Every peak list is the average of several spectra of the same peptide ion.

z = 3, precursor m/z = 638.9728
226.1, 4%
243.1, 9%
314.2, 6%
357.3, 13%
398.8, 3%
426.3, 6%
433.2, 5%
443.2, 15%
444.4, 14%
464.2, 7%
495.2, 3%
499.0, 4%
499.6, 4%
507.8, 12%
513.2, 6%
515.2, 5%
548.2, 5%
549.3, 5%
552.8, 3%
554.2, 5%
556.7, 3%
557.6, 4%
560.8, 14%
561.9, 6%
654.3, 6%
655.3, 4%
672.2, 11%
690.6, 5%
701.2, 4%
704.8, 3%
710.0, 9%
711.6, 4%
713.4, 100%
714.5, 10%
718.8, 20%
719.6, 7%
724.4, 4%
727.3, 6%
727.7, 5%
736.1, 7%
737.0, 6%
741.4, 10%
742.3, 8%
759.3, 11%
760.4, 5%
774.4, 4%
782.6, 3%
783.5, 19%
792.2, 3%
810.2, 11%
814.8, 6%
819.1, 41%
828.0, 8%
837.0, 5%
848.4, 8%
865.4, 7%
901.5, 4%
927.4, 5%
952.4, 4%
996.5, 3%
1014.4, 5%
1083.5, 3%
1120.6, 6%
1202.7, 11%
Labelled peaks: 226.1: b(2)-NH3, 243.1: b(2), 314.2: b(3), 357.3: y(7) 2+, 443.2: b(4), 464.2: b(10) 2+, 507.8: b(11) 2+, 515.2: y(5), 654.3: b(7)-H2O, 672.2: b(7), 713.4: y(7), 714.5: y(7) isotope, 741.4: b(8)-H2O, 759.3: b(8), 760.4: b(8) isotope, 837.0: y(18) 2+, 901.5: y(9), 927.4: b(10), 1014.4: b(11), 1083.5: b(12)-H2O, 1202.7: b(13)
Suggested sequence: NQAEGTASPASSTPTAPAEK
Reliability: confident
Modifications: none
Chemical formula: C78H127N23O33
Backbone bonds with an ion: 9 of 19
Residues the ladder does not order: N1-Q2, G5-A7, P9-A10, S12-T13, P14-T15, A16-K20

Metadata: The sample material stems from Schizosaccharomyces pombe. Fragmentation = CID. Fragment m/z values are accurate only to about 0.5.